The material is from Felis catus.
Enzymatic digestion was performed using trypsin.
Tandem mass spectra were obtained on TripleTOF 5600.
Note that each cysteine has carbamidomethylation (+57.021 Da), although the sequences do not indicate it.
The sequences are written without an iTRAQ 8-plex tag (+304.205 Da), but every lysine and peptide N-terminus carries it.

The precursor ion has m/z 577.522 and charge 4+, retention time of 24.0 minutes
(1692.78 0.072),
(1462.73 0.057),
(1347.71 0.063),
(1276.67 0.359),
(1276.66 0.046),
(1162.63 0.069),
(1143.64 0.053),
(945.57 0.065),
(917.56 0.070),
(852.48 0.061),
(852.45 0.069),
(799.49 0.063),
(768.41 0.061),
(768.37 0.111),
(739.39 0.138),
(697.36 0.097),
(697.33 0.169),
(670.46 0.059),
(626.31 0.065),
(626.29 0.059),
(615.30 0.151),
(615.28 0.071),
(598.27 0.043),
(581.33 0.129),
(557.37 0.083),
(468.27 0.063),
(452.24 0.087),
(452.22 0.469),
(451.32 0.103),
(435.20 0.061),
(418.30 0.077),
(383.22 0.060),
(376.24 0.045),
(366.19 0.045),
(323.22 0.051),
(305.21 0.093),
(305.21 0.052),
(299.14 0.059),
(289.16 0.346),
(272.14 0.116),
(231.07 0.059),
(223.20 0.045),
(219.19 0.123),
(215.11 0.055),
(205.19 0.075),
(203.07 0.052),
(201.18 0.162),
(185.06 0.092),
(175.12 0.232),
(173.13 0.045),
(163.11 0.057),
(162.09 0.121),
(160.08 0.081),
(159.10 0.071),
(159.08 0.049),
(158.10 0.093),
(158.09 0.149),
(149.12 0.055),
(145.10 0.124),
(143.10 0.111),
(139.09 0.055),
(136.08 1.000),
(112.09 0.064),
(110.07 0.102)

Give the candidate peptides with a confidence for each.
1) IRLEETDDADDDYYGGR, probability 99%

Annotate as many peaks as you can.
| m/z | ion |
|---|---|
| 136.08 | immonium Y |
| 452.22 | y4 |
| 1276.67 | b8 |
| 289.16 | y3 |
| 175.12 | y1 |
| 581.33 | b7²⁺ |
| 272.14 | y3-NH3 |
| 557.37 | b2-NH3 |
| 418.30 | b1 |
| 1692.78 | b12 |
| 917.56 | a5 |
| 945.57 | b5 |
| 112.09 | immonium R-NH3 |
| 799.49 | b4-NH3 |
| 1347.71 | b9 |
| 435.20 | y4-NH3 |
| 670.46 | b3-NH3 |
| 1462.73 | b10 |
| 215.11 | y2-NH3 |
| 1143.64 | b7-H2O |
| 598.27 | y5-NH3 |

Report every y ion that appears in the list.
y1, y3 and y4.

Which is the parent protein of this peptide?
Calpain-1 catalytic subunit (IARS1, A0ABI7ZY33), residues 485 to 501.

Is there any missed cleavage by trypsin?
Count: 1. Location: after R2.